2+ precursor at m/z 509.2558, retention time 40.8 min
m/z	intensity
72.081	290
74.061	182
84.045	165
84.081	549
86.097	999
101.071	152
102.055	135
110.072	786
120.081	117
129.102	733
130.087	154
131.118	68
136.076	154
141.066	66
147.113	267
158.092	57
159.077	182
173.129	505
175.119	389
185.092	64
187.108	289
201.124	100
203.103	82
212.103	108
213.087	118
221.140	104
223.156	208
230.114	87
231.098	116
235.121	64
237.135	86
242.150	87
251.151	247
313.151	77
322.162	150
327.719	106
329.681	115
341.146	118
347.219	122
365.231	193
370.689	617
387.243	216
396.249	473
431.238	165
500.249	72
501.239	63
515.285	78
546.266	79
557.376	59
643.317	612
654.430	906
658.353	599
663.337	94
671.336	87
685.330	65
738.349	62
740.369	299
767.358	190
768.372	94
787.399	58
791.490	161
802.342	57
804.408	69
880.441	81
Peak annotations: 86.097 immonium L/I | 110.072 immonium H | 129.102 y1-18 | 84.081 immonium K-17 | 147.113 y1 | 251.151 b2 | 223.156 a2 | 767.358 y6 | 74.061 immonium T | 84.045 immonium E-18 | 130.087 y1-17 | 102.055 immonium E | 120.081 immonium F | 880.441 y7 | 500.249 p-18^2 | 685.330 b6
Ranked matches:
- HLTGEFE[Carbamidomethyl]K, tentative
- AGTEPSDAIR isolated at M+1, speculative
Observed mass: 1016.497 Da

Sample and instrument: Sample species: Homo sapiens. Sample conditions: material: anti-Flag immunoprecipitate from whole-cell lysate; extract: Flag affinity pull-down, SDS-PAGE gel bands. Protein digestion was performed with trypsin. Peptides were fragmented with HCD and the spectra were recorded on Q Exactive HF.